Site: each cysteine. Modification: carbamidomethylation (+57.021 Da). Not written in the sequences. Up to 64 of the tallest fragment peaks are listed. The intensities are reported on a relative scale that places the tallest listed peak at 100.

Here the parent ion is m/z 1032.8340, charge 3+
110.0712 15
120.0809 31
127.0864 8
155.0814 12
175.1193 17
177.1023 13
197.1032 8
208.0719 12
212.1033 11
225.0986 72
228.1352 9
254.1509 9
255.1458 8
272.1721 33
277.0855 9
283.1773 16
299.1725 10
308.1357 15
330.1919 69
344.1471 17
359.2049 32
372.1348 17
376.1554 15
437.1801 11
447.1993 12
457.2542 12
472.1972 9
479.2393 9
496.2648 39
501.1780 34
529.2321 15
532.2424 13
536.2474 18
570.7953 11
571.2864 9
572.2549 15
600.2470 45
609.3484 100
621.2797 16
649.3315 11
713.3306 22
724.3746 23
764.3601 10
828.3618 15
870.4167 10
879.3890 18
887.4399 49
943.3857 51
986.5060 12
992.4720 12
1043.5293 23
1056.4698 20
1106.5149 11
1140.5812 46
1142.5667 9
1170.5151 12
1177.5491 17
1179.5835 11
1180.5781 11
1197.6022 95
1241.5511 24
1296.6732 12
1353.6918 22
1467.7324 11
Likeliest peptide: SHM(ox)EVLDDLNAIGFANGVGPGVYDIHSPR
Estimated probability: 99%
Calculated monoisotopic mass: 3095.4771 Da
Error: +1.0 ppm
Explained intensity: 88%
Bonds covered: 24 of 28
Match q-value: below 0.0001
Order not shown by the fragments: S1-H2, I12-A15
Ions assigned: y(5) at 609.3484 | y(11) at 1197.6022 | b(2) at 225.0986 | b(8) at 943.3857 | y(7) at 887.4399 | y(10) at 1140.5812 | b(5) at 600.2470 | y(4) at 496.2648 | b(4) at 501.1780 | y(2) at 272.1721 | y(3) at 359.2049 | imm(F) at 120.0809 | b(11) at 1241.5511 | y(9) at 1043.5293 | y(6) at 724.3746 | y(13) at 1353.6918 | b(6) at 713.3306 | b(9) at 1056.4698 | b(8)-CH4SO at 879.3890 | b(5)-CH4SO at 536.2474 | y(1) at 175.1193 | b(11)-CH4SO at 1177.5491 | b(3) at 372.1348 | internal-LDD at 344.1471 | b(11)++ at 621.2797 | a(5) at 572.2549 | b(7) at 828.3618 | b(3)-CH4SO at 308.1357 | internal-M(ox)EV at 376.1554 | imm(H) at 110.0712 | internal-PGVYD at 532.2424 | internal-GP at 155.0814 | b(10) at 1170.5151 | b(9)-CH4SO at 992.4720 | y(8) at 986.5060 | y(12) at 1296.6732 | internal-GPG at 212.1033 | b(6)-CH4SO at 649.3315 | y(14) at 1467.7324 | b(4)-CH4SO at 437.1801 | y(11)-H2O at 1179.5835 | y(11)-NH3 at 1180.5781 | y(10)++ at 570.7953 | b(10)-CH4SO at 1106.5149 | b(7)-CH4SO at 764.3601 | internal-LNA at 299.1725 | y(7)-NH3 at 870.4167 | internal-VGP at 254.1509 | internal-M(ox)E at 277.0855 | internal-LN at 228.1352 | b(8)++ at 472.1972 | y(4)-NH3 at 479.2393 | a(2) at 197.1032 | y(2)-NH3 at 255.1458 | internal-GP-CO at 127.0864

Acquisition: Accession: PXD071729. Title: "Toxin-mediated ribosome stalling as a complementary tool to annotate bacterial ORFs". The sample was obtained from Mycobacterium tuberculosis H37Rv. Proteins were proteolysed with trypsin. Instrument of acquisition: Orbitrap Eclipse.